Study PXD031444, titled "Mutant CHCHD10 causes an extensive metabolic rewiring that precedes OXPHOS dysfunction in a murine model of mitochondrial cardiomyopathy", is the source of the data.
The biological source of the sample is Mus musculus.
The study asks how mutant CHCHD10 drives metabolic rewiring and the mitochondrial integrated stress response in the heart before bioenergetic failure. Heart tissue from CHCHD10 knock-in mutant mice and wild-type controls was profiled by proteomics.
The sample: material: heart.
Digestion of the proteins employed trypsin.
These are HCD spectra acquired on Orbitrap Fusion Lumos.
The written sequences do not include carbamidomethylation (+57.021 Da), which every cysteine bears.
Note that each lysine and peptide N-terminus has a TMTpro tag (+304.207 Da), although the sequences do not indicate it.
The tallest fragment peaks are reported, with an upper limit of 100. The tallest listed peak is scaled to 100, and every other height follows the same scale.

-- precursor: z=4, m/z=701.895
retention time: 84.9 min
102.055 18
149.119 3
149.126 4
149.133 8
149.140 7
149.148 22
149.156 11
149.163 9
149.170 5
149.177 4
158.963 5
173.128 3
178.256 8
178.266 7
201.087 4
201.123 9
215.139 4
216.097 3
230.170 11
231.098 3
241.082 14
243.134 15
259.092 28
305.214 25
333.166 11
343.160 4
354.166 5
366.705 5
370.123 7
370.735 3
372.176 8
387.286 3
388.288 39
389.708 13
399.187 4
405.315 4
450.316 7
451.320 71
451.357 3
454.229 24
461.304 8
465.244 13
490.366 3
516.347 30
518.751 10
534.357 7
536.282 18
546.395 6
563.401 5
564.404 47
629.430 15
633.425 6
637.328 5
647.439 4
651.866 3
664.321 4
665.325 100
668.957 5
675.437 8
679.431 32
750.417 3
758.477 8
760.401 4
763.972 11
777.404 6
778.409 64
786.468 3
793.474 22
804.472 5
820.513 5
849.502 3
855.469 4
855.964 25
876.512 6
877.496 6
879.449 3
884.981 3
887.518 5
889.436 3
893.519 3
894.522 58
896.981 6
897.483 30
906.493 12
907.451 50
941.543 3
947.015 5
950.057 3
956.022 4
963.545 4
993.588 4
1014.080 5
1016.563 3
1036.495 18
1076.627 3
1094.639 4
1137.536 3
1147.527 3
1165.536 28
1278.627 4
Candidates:
* CAELEEELKTVTNN[Deamidated]LK | 0.99
Mods: deamidation on N14 | Explained intensity: 73% | Bonds covered: 15 of 15 | Protein match: Tropomyosin alpha-1 chain (Tpm1, P58771) | Protein positions: 190-205 | Precursor neutral mass: 2803.551 Da | Order not fixed by the main ion series: none
Annotation:
y_1+	451.320
y_2+	564.404
y_3+	679.431
y_4+	793.474
y_5+	894.522
y_6+	993.588
y_7+	1094.639
y_8++	763.972
y_9++	820.513
y_12++	1014.080
b_1+	465.244
b_2+	536.282
b_3+	665.325
b_4+	778.409
b_5+	907.451
b_6+	1036.495
b_7+	1165.536
b_8+	1278.627
b_9++	855.964
b_10++	906.493
b_11++	956.022
y_2-H2O+	546.395
y_5-H2O+	876.512
y_5-NH3+	877.496
y_7-H2O+	1076.627
b_4-H2O+	760.401
b_5-H2O+	889.436
b_7-H2O+	1147.527
b_10-H2O++	897.483
b_11-H2O++	947.015
a_3+	637.328
a_4+	750.417
a_7+	1137.536
internal TV-CO	173.128
internal AE	201.087
internal TV	201.123
internal EL-CO	215.139
internal TN	216.097
internal EE-CO	231.098
internal EE-H2O	241.082
internal EL	243.134
internal EE	259.092
internal NN[Deamidated]L	343.160
internal ELE-H2O	354.166
internal ELE	372.176
internal KT-H2O	516.347
internal KT	534.357
internal LKT-H2O	629.430
internal KTV	633.425
internal LKT	647.439
internal ELK	675.437
imm E	102.055
tag ion	305.214